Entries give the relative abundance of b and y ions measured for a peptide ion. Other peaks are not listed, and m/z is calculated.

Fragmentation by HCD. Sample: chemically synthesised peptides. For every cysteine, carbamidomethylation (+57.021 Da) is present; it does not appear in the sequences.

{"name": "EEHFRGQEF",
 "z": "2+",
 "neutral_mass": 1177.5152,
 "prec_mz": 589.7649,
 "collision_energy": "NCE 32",
 "ms2": [[166.086,2708,"y1"],[259.092,518,"b2"],[295.129,331,"y2"],[396.151,2150,"b3"],[442.704,1360,"b7^2"],[460.722,10000,"y7^2"],[507.225,3003,"b8^2"],[543.220,323,"b4"],[636.310,3621,"y5"],[699.321,475,"b5"],[756.342,499,"b6"],[783.378,9263,"y6"],[884.401,1530,"b7"],[920.437,4746,"y7"],[1013.444,1156,"b8"]]}

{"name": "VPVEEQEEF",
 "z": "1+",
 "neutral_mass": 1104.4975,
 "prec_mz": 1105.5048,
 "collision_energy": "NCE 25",
 "ms2": [[166.086,182,"y1"],[197.128,1062,"b2"],[295.129,209,"y2"],[296.197,444,"b3"],[424.171,380,"y3"],[425.239,2463,"b4"],[552.230,966,"y4"],[554.282,4285,"b5"],[681.273,571,"y5"],[682.341,6250,"b6"],[810.315,1078,"y6"],[811.383,8813,"b7"],[940.426,10000,"b8"],[1006.436,3281,"y8"]]}

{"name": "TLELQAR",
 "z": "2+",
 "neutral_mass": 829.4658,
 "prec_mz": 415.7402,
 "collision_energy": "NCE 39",
 "ms2": [[175.119,4128,"y1"],[215.139,3823,"b2"],[246.156,1321,"y2"],[344.182,273,"b3"],[374.215,1443,"y3"],[487.299,5332,"y4"],[616.341,10000,"y5"],[729.425,850,"y6"]]}

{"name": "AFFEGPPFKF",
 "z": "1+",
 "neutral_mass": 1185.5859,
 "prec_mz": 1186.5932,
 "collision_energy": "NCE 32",
 "ms2": [[219.113,1103,"b2"],[294.181,1262,"y2"],[366.181,567,"b3"],[538.302,1942,"y4"],[552.245,373,"b5"],[635.355,10000,"y5"],[649.298,348,"b6"],[692.377,3462,"y6"],[746.351,529,"b7"],[821.419,970,"y7"],[893.419,425,"b8"],[968.488,952,"y8"],[1021.514,257,"b9"]]}

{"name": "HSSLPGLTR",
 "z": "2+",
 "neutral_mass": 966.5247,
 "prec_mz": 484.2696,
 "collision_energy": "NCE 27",
 "ms2": [[175.119,1295,"y1"],[213.111,120,"b4^2"],[225.098,5225,"b2"],[272.166,137,"y5^2"],[276.167,70,"y2"],[312.130,595,"b3"],[397.214,446,"b8^2"],[425.214,1278,"b4"],[446.272,170,"y4"],[543.325,4905,"y5"],[579.289,107,"b6"],[656.409,1113,"y6"],[692.373,172,"b7"],[743.441,7539,"y7"],[793.420,148,"b8"],[830.473,10000,"y8"]]}

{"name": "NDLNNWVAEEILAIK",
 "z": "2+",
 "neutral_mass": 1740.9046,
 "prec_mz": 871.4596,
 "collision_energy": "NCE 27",
 "ms2": [[147.113,1422,"y1"],[230.077,3838,"b2"],[260.197,1448,"y2"],[331.234,2426,"y3"],[343.161,4014,"b3"],[444.318,1768,"y4"],[457.204,1567,"b4"],[557.402,818,"y5"],[571.247,1743,"b5"],[686.445,1208,"y6"],[700.383,109,"y12^2"],[756.925,402,"y13^2"],[757.326,2209,"b6"],[815.487,2133,"y7"],[856.395,693,"b7"],[886.524,10000,"y8"],[927.432,155,"b8"],[985.593,9146,"y9"],[1056.474,118,"b9"],[1171.672,3340,"y10"],[1185.517,229,"b10"],[1285.715,2428,"y11"],[1298.601,251,"b11"],[1399.758,2915,"y12"],[1411.685,142,"b12"],[1482.722,105,"b13"],[1512.842,217,"y13"]]}

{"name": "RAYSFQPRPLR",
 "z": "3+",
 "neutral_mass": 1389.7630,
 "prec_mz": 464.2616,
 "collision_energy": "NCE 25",
 "ms2": [[175.119,6089,"y1"],[313.158,590,"b5^2"],[319.708,1656,"y5^2"],[377.188,734,"b6^2"],[385.256,2286,"y3"],[478.241,5439,"b4"],[503.764,695,"b8^2"],[582.320,2678,"y9^2"],[608.833,8589,"b10^2"],[617.838,10000,"y10^2"],[625.309,6821,"b5"],[638.410,983,"y5"],[753.368,2084,"b6"]]}

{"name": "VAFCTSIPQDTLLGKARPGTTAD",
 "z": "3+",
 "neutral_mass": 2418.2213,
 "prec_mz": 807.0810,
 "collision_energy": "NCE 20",
 "ms2": [[171.113,1147,"b2"],[318.181,956,"b3"],[478.212,719,"b4"],[543.799,106,"y11^2"],[561.251,520,"y6"],[579.260,414,"b5"],[650.865,120,"y13^2"],[666.292,216,"b6"],[717.353,166,"y7"],[779.376,1004,"b7"],[788.390,272,"y8"],[820.934,10000,"y16^2"],[877.476,1819,"y17^2"],[920.992,3523,"y18^2"],[929.996,83,"b17^2"],[971.516,4980,"y19^2"],[973.506,335,"y10"],[1051.531,3313,"y20^2"],[1125.065,1422,"y21^2"],[1160.584,303,"y22^2"],[1300.722,103,"y13"],[1640.860,79,"y16"]]}

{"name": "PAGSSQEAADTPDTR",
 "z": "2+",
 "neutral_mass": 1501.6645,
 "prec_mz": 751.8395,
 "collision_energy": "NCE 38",
 "ms2": [[169.097,2537,"b2"],[175.119,950,"y1"],[226.119,2583,"b3"],[276.167,10000,"y2"],[313.151,1212,"b4"],[488.246,1305,"y4"],[528.241,429,"b6"],[589.294,5591,"y5"],[639.284,401,"y12^2"],[657.284,707,"b7"],[704.321,1175,"y6"],[775.358,1912,"y7"],[846.395,2495,"y8"],[975.438,1870,"y9"],[1103.496,988,"y10"],[1190.528,1327,"y11"],[1277.560,682,"y12"],[1334.582,2013,"y13"],[1405.619,1069,"y14"]]}

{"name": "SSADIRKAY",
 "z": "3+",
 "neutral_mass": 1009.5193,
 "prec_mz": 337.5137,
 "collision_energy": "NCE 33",
 "ms2": [[175.071,2363,"b2"],[182.081,8955,"y1"],[253.118,1245,"y2"],[325.703,7271,"y5^2"],[381.213,1187,"y3"],[383.216,1548,"y6^2"],[418.735,3267,"y7^2"],[462.251,729,"y8^2"],[537.314,3616,"y4"],[650.398,8525,"y5"],[765.425,10000,"y6"],[836.462,1118,"y7"]]}